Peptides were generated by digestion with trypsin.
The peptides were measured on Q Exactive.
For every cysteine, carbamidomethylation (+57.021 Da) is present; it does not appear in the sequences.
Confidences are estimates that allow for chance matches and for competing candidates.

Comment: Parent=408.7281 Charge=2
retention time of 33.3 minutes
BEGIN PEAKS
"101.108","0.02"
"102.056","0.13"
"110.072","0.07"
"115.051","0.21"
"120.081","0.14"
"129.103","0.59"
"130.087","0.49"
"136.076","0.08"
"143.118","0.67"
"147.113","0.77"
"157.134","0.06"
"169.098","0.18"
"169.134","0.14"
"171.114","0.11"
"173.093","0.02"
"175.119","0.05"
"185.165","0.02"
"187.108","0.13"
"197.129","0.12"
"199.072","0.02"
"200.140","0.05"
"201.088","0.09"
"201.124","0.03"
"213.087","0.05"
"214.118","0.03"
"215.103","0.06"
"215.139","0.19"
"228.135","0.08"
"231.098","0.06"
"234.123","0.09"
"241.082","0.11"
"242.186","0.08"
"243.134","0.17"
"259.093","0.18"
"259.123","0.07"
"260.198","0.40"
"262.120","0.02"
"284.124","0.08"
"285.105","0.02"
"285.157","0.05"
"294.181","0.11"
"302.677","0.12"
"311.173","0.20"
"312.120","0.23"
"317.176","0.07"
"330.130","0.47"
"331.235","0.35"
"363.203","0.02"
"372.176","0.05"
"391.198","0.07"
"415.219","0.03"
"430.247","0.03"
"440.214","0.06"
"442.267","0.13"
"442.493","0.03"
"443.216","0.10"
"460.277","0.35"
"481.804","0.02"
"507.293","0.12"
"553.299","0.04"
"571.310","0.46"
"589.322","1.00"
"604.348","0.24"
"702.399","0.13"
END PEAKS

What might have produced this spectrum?
GGLEEALK (0.99)

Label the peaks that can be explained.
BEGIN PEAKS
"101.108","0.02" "Imm-K"
"102.056","0.13" "Imm-E"
"110.072","0.07" "none"
"115.051","0.21" "b2+"
"120.081","0.14" "none"
"129.103","0.59" "y1-H2O+"
"130.087","0.49" "y1-NH3+"
"136.076","0.08" "none"
"143.118","0.67" "internal GL-CO"
"147.113","0.77" "y1+"
"157.134","0.06" "none"
"169.098","0.18" "none"
"169.134","0.14" "none"
"171.114","0.11" "internal GL"
"173.093","0.02" "internal EA-CO"
"175.119","0.05" "none"
"185.165","0.02" "none"
"187.108","0.13" "none"
"197.129","0.12" "none"
"199.072","0.02" "none"
"200.140","0.05" "a3+"
"201.088","0.09" "internal EA"
"201.124","0.03" "none"
"213.087","0.05" "none"
"214.118","0.03" "none"
"215.103","0.06" "none"
"215.139","0.19" "internal LE-CO"
"228.135","0.08" "b3+"
"231.098","0.06" "internal EE-CO"
"234.123","0.09" "none"
"241.082","0.11" "internal EE-H2O"
"242.186","0.08" "y2-H2O+"
"243.134","0.17" "internal LE"
"259.093","0.18" "internal EE"
"259.123","0.07" "none"
"260.198","0.40" "y2+"
"262.120","0.02" "none"
"284.124","0.08" "none"
"285.105","0.02" "none"
"285.157","0.05" "none"
"294.181","0.11" "none"
"302.677","0.12" "none"
"311.173","0.20" "none"
"312.120","0.23" "internal EEA-H2O"
"317.176","0.07" "none"
"330.130","0.47" "internal EEA"
"331.235","0.35" "y3+"
"363.203","0.02" "none"
"372.176","0.05" "internal LEE"
"391.198","0.07" "none"
"415.219","0.03" "none"
"430.247","0.03" "none"
"440.214","0.06" "none"
"442.267","0.13" "y4-H2O+"
"442.493","0.03" "none"
"443.216","0.10" "internal LEEA"
"460.277","0.35" "y4+"
"481.804","0.02" "none"
"507.293","0.12" "none"
"553.299","0.04" "none"
"571.310","0.46" "y5-H2O+"
"589.322","1.00" "y5+"
"604.348","0.24" "none"
"702.399","0.13" "y6+"
END PEAKS

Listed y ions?
y1, y2, y3, y4, y5 and y6.

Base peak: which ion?
The annotation at m/z 589.322 is y5+, which stands for the last 5 residues (EEALK), charge 1+.

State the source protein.
Electron transfer flavoprotein subunit beta (etfB, A0A0B7GYW9, Treponema phagedenis), residues 40 to 47.

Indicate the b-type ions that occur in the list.
b2 and b3.